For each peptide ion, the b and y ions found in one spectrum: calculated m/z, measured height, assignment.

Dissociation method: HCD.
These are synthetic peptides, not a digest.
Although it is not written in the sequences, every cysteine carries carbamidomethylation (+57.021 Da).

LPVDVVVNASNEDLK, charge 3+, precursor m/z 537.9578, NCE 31
- 147.113 | 100 [y1]
- 211.144 | 25 [b2]
- 260.197 | 47 [y2]
- 310.213 | 5 [b3]
- 375.224 | 9 [y3]
- 425.239 | 49 [b4]
- 504.266 | 28 [y4]
- 524.308 | 59 [b5]
- 618.309 | 20 [y5]
- 623.376 | 77 [b6]
- 705.341 | 86 [y6]
- 722.445 | 42 [b7]
- 776.378 | 10 [y7]
- 836.488 | 13 [b8]
- 890.421 | 48 [y8]
- 907.525 | 4 [b9]
- 989.490 | 2 [y9]
- 1108.600 | 2 [b11]

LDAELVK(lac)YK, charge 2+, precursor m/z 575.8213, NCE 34
- 147.113 | 18 [y1]
- 229.118 | 100 [b2]
- 300.155 | 26 [b3]
- 310.176 | 42 [y2]
- 429.198 | 27 [b4]
- 510.292 | 96 [y3]
- 609.361 | 60 [y4]
- 722.445 | 61 [y5]
- 851.487 | 30 [y6]
- 922.524 | 63 [y7]
- 1037.551 | 49 [y8]

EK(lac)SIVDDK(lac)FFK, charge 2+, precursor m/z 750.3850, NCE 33
- 147.113 | 18 [y1]
- 294.181 | 23 [y2]
- 330.166 | 32 [b2]
- 417.198 | 20 [b3]
- 441.250 | 24 [y3]
- 530.282 | 3 [b4]
- 641.366 | 30 [y4]
- 756.393 | 29 [y5]
- 859.404 | 2 [b7]
- 871.420 | 71 [y6]
- 970.488 | 96 [y7]
- 1083.572 | 31 [y8]
- 1170.604 | 100 [y9]

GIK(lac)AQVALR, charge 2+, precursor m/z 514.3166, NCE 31
- 171.113 | 24 [b2]
- 175.119 | 77 [y1]
- 288.203 | 9 [y2]
- 359.240 | 26 [y3]
- 371.229 | 24 [b3]
- 429.264 | 19 [y7^2]
- 442.266 | 4 [b4]
- 458.309 | 25 [y4]
- 485.806 | 1 [y8^2]
- 570.325 | 2 [b5]
- 586.367 | 44 [y5]
- 657.404 | 100 [y6]
- 669.393 | 1 [b6]
- 857.520 | 63 [y7]

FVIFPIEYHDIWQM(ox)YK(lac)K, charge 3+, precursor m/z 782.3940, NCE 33
- 147.113 | 11 [y1]
- 247.144 | 100 [b2]
- 347.229 | 26 [y2]
- 360.228 | 20 [b3]
- 486.236 | 1 [y6^2]
- 510.292 | 15 [y3]
- 657.328 | 10 [y4]
- 668.821 | 6 [y9^2]
- 750.353 | 6 [y10^2]
- 785.386 | 8 [y5]
- 814.874 | 7 [y11^2]
- 871.416 | 7 [y12^2]
- 919.943 | 39 [y13^2]
- 971.466 | 17 [y6]
- 993.477 | 13 [y14^2]
- 1050.019 | 5 [y15^2]
- 1084.550 | 9 [y7]
- 1199.577 | 15 [y8]
- 1336.635 | 13 [y9]
- 1499.699 | 8 [y10]
- 1628.741 | 5 [y11]
- 1741.825 | 2 [y12]
- 1838.878 | 3 [y13]